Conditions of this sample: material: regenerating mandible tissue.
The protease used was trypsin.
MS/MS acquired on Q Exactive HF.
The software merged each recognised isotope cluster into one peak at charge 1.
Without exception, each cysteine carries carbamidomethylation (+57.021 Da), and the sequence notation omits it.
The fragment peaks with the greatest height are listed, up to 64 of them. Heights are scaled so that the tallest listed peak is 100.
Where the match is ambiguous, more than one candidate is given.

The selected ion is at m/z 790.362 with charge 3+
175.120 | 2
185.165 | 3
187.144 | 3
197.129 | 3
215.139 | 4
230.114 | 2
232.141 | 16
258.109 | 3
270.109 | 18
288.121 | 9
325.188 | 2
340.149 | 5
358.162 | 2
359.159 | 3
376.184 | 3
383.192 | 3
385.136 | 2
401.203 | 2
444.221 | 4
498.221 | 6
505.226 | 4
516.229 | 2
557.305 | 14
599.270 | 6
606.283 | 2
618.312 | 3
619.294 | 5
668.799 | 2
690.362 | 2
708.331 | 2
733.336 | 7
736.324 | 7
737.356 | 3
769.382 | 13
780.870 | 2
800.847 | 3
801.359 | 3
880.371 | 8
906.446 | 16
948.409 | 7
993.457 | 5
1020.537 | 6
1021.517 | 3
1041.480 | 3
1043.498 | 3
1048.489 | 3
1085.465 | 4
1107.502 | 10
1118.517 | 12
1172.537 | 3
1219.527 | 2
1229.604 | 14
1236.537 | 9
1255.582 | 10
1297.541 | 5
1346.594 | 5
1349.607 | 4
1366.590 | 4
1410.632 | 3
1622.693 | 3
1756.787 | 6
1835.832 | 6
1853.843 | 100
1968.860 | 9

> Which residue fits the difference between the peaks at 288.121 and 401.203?
The gap amounts to 113.082; the matching residue is leucine or isoleucine (L/I) at residue mass 113.084.

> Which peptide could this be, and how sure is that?
GTELDPGVETDHPDHPDIPDGR
Confidence: 99%

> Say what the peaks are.
175.120 y1; 232.141 y2; 270.109 b3-H2O; 288.121 b3; 340.149 internal ELD-H2O; 358.162 internal ELD; 383.192 b4-H2O; 401.203 b4; 444.221 y4; 498.221 b5-H2O; 516.229 b5; 557.305 y5; 599.270 internal PGVETD; 619.294 y11-H2O 2+; 736.324 y13 2+; 769.382 b8; 800.847 b15 2+; 906.446 y8; 1041.480 y19 2+; 1118.517 y10; 1255.582 y11; 1756.787 y16; 1835.832 y17-H2O; 1853.843 y17; 1968.860 y18

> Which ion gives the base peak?
The ion observed at m/z 1853.843 is y17. It represents the last 17 residues (PGVETDHPDHPDIPDGR), charge 1+.

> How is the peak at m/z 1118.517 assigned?
The ion observed at m/z 1118.517 is y10. It represents the last 10 residues (PDHPDIPDGR), charge 1+.